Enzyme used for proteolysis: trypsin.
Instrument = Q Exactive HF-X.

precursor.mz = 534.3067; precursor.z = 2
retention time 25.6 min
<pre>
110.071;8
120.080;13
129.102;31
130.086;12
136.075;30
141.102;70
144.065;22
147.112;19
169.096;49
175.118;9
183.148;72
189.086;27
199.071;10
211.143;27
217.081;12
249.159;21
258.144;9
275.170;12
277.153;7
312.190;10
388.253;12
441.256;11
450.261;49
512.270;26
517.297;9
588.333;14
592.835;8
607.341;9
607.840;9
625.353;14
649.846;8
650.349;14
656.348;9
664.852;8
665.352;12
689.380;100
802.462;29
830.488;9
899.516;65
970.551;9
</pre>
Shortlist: {"PAPITAEIQK": "99%"}
Mods: none | Elemental formula: C48H82N12O15 | Error: -3.2 ppm | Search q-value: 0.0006 | Neutral mass: 1066.599 Da
Ions assigned:
<pre>
110.071;8 n/a
120.080;13 n/a
129.102;31 y1-H2O
130.086;12 y1-NH3
136.075;30 n/a
141.102;70 a2
144.065;22 n/a
147.112;19 y1
169.096;49 b2
175.118;9 n/a
183.148;72 PI-CO internal
189.086;27 n/a
199.071;10 n/a
211.143;27 PI internal
217.081;12 n/a
249.159;21 n/a
258.144;9 y2-NH3
275.170;12 y2
277.153;7 n/a
312.190;10 PIT internal
388.253;12 y3
441.256;11 y8-H2O²⁺
450.261;49 y8²⁺
512.270;26 PITAE internal
517.297;9 y4
588.333;14 y5
592.835;8 n/a
607.341;9 n/a
607.840;9 n/a
625.353;14 PITAEI internal
649.846;8 n/a
650.349;14 n/a
656.348;9 n/a
664.852;8 n/a
665.352;12 n/a
689.380;100 y6
802.462;29 y7
830.488;9 n/a
899.516;65 y8
970.551;9 y9
</pre>